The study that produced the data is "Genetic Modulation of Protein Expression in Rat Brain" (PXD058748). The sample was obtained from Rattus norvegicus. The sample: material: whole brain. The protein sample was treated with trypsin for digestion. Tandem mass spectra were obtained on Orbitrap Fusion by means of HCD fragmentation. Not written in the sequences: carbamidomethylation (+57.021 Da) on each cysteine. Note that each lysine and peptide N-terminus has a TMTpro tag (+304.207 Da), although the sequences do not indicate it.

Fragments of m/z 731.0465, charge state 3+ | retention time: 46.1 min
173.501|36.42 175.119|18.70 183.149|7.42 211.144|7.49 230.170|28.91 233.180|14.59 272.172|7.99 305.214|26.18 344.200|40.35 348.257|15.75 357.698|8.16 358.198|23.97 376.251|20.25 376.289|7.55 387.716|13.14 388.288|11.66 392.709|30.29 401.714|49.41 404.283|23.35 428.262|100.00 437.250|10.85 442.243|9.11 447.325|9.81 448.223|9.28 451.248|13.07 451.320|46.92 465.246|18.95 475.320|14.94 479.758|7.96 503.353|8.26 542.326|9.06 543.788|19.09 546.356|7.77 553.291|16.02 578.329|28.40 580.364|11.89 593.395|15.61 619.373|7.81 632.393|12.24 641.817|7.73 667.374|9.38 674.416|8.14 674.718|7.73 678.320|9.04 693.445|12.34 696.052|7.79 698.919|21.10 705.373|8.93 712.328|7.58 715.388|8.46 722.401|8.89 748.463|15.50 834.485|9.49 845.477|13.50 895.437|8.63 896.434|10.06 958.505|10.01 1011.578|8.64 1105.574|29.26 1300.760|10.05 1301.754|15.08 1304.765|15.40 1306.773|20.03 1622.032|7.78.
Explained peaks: y1 at 175.119, y4 at 428.262, y9 at 895.437, y9²⁺ at 448.223, y11 at 1105.574, y11²⁺ at 553.291, b1 at 465.246, b2 at 578.329, b3 at 715.388, b3²⁺ at 358.198, b4²⁺ at 401.714, b5²⁺ at 451.248, b6 at 958.505, b6²⁺ at 479.758, b7²⁺ at 543.788, b4-H2O²⁺ at 392.709, b5-H2O²⁺ at 442.243, a1 at 437.250, intact tag at 305.214
Suggested sequence: CLHSVGQPLTGHGDPVGR (confidence 98%)
Elemental formula: C87[13C]7H152N28[15N]2O28S
Mass error: -5.1 ppm
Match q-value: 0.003
Order taken from the database: P8-L9, T10-D14, P15-G17